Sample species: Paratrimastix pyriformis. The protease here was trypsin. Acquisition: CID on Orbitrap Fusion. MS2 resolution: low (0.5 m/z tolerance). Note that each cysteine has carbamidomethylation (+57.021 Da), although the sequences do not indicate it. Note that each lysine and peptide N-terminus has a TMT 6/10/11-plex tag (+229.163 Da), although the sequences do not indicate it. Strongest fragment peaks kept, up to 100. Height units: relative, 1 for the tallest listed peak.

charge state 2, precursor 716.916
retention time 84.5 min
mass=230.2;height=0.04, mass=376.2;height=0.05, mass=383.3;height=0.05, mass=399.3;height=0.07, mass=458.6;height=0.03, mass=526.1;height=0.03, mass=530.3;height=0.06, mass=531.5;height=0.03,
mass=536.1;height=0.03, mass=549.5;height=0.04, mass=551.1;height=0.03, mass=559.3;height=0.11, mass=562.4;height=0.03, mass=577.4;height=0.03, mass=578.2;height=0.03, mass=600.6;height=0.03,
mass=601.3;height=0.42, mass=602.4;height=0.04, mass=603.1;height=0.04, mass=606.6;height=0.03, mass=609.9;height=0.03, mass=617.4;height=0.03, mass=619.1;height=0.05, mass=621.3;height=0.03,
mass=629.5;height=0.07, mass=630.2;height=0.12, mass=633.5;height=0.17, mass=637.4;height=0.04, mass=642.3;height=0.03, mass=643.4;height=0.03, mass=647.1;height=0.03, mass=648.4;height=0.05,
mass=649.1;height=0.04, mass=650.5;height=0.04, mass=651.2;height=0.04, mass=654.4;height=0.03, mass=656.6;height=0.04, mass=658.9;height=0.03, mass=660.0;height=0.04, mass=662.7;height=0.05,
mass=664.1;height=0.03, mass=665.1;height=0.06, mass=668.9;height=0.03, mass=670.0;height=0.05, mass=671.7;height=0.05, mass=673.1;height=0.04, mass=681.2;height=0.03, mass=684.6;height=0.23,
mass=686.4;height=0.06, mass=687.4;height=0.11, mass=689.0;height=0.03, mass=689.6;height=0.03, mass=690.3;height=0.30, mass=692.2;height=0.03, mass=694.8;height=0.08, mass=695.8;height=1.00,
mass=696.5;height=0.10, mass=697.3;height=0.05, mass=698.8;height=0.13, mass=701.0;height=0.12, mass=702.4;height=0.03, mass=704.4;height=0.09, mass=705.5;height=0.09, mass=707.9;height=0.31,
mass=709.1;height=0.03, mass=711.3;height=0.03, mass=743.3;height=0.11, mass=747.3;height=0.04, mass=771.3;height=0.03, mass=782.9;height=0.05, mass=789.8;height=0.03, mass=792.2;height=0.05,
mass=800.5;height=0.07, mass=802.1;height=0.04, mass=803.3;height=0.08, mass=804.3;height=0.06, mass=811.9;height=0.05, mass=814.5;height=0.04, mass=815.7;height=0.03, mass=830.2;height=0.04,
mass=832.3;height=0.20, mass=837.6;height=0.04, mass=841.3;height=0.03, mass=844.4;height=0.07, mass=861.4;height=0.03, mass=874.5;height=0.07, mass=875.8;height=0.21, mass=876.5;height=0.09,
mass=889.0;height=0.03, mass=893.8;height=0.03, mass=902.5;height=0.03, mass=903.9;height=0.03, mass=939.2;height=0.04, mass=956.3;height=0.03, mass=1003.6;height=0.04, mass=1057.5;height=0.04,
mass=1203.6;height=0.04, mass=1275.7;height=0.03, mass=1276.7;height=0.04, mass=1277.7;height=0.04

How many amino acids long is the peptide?
Length: 9 residues.

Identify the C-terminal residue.
Lysine, K.

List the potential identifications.
SIEALGPCK, probability 99%

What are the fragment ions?
376.2	y1
536.1	y2
559.3	b3
630.2	b4
633.5	y3
690.3	y4
707.9	precursor-18^2+
743.3	b5
800.5	b6
803.3	y5
874.5	y6
1003.6	y7
1057.5	b8